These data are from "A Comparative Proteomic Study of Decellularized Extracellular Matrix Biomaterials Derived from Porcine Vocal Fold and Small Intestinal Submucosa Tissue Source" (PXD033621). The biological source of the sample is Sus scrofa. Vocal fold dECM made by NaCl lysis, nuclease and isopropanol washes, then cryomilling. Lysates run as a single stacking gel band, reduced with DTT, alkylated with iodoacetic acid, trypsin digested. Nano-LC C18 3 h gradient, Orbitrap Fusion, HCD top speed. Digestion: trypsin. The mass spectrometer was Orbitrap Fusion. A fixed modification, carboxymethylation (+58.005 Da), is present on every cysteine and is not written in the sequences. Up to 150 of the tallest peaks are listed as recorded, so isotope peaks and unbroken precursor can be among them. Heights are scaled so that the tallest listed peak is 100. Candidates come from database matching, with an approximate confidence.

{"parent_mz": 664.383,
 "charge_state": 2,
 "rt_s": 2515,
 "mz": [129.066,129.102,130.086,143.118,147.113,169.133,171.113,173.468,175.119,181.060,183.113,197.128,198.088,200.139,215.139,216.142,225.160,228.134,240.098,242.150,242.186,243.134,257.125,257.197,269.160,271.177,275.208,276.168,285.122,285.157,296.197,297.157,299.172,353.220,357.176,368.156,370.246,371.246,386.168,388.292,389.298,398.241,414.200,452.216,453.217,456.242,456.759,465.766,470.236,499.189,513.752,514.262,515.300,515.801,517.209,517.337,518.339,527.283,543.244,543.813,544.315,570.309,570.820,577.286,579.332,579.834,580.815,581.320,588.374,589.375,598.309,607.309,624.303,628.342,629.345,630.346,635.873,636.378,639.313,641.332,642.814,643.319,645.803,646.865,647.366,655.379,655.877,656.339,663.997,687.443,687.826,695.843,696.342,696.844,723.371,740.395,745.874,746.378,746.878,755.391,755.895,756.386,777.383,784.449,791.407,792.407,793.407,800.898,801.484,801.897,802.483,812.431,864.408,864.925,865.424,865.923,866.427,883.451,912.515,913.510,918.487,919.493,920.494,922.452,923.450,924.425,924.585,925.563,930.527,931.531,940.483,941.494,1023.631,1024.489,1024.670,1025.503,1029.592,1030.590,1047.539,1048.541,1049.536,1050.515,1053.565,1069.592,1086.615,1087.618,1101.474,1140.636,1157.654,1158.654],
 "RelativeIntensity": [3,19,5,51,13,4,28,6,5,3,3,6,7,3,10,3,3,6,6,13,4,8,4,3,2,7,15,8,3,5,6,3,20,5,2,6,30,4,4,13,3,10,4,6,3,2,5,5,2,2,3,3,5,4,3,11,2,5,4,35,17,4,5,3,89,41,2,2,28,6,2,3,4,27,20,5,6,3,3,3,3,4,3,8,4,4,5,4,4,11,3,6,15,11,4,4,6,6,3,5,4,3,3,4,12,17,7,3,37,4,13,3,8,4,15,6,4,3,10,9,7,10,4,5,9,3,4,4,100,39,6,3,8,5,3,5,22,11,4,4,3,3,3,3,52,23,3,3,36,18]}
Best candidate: GLAGVENVAELKK (0.99)
Modified residues: none
Share of listed intensity explained: 69%
Bond coverage: 12 of 12
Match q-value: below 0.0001
Interpreted peaks:
m/z 147.113: y1
m/z 275.208: y2
m/z 388.292: y3
m/z 517.337: y4
m/z 588.374: y5
m/z 687.443: y6
m/z 801.484: y7
m/z 930.527: y8
m/z 465.766: y8(2+)
m/z 1029.592: y9
m/z 515.300: y9(2+)
m/z 1086.615: y10
m/z 543.813: y10(2+)
m/z 1157.654: y11
m/z 579.332: y11(2+)
m/z 635.873: y12(2+)
m/z 171.113: b2
m/z 242.150: b3
m/z 299.172: b4
m/z 398.241: b5
m/z 527.283: b6
m/z 641.332: b7
m/z 740.395: b8
m/z 940.483: b10
m/z 1053.565: b11
m/z 129.102: y1-H2O
m/z 130.086: y1-NH3
m/z 257.197: y2-H2O
m/z 784.449: y7-NH3
m/z 912.515: y8-H2O
m/z 456.759: y8-H2O(2+)
m/z 1069.592: y10-NH3
m/z 1140.636: y11-NH3
m/z 570.820: y11-NH3(2+)
m/z 624.303: b7-NH3
m/z 723.371: b8-NH3
m/z 923.450: b10-NH3
m/z 143.118: a2
m/z 271.177: a4
m/z 370.246: a5
m/z 655.379: precursor-H2O(2+)
m/z 655.877: precursor-NH3(2+)
m/z 129.066: internal-AG
m/z 215.139: internal-EL-CO
m/z 228.134: internal-AGV
m/z 242.186: internal-LK
m/z 243.134: internal-EL
m/z 285.157: internal-NVA
m/z 357.176: internal-AGVE
m/z 414.200: internal-ENVA
m/z 216.142: internal-EL-CO 13C
m/z 371.246: a5 13C
m/z 389.298: y3 13C
m/z 515.801: y9(2+) 13C
m/z 518.339: y4 13C
m/z 544.315: y10(2+) 13C
m/z 579.834: y11(2+) 13C
m/z 589.375: y5 13C
m/z 636.378: y12(2+) 13C
m/z 802.483: y7 13C
m/z 913.510: y8-H2O 13C
m/z 931.531: y8 13C
m/z 941.494: b10 13C
m/z 1030.590: y9 13C
m/z 1087.618: y10 13C
m/z 1158.654: y11 13C